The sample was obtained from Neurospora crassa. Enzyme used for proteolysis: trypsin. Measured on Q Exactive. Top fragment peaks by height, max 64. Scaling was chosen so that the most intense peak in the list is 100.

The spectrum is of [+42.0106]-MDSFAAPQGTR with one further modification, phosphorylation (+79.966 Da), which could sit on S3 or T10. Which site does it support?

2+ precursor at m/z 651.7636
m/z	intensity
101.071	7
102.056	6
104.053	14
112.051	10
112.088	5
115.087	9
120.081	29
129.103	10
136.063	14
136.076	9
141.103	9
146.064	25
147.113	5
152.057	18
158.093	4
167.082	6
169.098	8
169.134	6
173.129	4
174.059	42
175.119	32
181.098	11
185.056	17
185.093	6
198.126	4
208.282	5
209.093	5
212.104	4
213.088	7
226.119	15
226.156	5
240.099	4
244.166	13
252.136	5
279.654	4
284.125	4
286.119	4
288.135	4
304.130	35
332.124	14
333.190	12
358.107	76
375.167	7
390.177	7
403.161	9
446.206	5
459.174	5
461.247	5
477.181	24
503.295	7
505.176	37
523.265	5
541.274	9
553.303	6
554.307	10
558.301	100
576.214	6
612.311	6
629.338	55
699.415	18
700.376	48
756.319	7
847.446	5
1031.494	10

S3 accounts for y5 at 558.301, y6 at 629.338 and y7 at 700.376, which T10 cannot do. The modification is on S3: [+42.0106]-MDS[+79.9663]FAAPQGTR.

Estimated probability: 99%
Fragment matches:
101.07  imm(Q)
104.05  imm(M)
112.09  imm(R-NH3)
120.08  imm(F)
141.10  AP-CO internal
146.06  a1
158.09  y1-NH3
169.10  AP internal
174.06  b1
175.12  y1
198.13  PQ-CO internal
226.12  PQ internal
279.65  y5^2+
333.19  y3
358.11  b3-H3PO4
461.25  y4
505.18  b4-H3PO4
541.27  y5-NH3
558.30  y5
576.21  b5-H3PO4
612.31  y6-NH3
629.34  y6
700.38  y7
847.45  y8
1031.49  y10-H3PO4